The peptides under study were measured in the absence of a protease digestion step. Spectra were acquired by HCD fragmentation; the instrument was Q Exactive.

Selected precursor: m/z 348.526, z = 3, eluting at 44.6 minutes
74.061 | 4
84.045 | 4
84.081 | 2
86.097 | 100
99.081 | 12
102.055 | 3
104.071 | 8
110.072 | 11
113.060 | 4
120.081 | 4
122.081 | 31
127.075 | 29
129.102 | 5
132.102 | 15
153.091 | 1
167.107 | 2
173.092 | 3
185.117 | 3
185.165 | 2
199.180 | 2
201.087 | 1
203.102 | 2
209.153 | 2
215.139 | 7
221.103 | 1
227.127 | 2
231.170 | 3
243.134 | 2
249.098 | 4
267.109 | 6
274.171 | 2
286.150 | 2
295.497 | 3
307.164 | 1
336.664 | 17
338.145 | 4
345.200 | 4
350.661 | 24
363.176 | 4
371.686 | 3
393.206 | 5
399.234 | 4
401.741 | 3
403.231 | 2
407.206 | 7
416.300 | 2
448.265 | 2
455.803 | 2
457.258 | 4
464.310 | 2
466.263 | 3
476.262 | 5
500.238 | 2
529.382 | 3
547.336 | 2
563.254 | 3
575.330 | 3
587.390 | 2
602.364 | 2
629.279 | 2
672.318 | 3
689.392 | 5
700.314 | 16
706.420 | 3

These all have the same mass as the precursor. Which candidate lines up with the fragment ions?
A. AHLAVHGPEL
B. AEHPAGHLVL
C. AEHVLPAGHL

Best fit: B

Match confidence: 99%
Fragment assignments: {"86.097": "immonium L/I", "350.661": "b7^2", "700.314": "b7", "132.102": "y1", "110.072": "immonium H", "407.206": "b8^2", "267.109": "internal EH", "476.262": "internal PAGHL", "338.145": "b3", "84.045": "immonium E-H2O", "249.098": "internal EH-H2O", "363.176": "internal HPAG", "102.055": "immonium E", "706.420": "y7", "575.330": "internal PAGHLV", "672.318": "a7", "563.254": "b6", "173.092": "a2", "231.170": "y2", "201.087": "b2"}